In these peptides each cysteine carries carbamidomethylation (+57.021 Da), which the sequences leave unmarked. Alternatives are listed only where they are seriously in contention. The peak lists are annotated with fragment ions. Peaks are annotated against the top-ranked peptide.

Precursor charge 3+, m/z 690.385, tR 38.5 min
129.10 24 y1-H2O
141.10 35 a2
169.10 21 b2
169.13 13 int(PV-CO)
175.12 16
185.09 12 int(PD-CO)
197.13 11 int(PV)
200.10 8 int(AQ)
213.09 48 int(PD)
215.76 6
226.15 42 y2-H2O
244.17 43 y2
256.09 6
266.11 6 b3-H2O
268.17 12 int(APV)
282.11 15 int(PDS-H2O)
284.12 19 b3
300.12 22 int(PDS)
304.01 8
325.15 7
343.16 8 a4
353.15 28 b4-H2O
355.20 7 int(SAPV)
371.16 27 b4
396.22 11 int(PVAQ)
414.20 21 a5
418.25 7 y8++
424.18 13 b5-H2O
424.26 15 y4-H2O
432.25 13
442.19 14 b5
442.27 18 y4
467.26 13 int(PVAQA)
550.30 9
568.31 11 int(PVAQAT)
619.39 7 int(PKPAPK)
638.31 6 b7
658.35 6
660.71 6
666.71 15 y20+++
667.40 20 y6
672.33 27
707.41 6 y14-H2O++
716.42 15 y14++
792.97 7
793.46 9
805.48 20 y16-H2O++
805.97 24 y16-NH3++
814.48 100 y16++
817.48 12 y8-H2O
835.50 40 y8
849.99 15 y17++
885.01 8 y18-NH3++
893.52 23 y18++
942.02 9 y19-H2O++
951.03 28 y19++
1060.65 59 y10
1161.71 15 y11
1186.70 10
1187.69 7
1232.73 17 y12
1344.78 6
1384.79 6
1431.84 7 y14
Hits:
  APDSAPVAQATPKPAPKPTPK (0.99)
Elemental formula: C93H153N25O28 | Calculated mass: 2068.1317 Da | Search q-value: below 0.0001 | Precursor neutral mass: 2068.133 Da

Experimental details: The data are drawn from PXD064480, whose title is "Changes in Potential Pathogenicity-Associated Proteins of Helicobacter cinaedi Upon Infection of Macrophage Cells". The sample comes from Helicobacter cinaedi CCUG 18818 = ATCC BAA-847. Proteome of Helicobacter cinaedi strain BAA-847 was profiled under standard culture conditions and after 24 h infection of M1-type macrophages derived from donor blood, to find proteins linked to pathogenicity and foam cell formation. Bacterial cells lysed in SDS/urea, reduced with DTT, alkylated with iodoacetamide, trypsin digested, StageTip desalted; nanoLC on 50 cm C18 column, Q Exactive HF-X DDA top-15 HCD; Mascot and X! Tandem search. Sample details: strain: ATCC BAA-847. Cleaved with trypsin.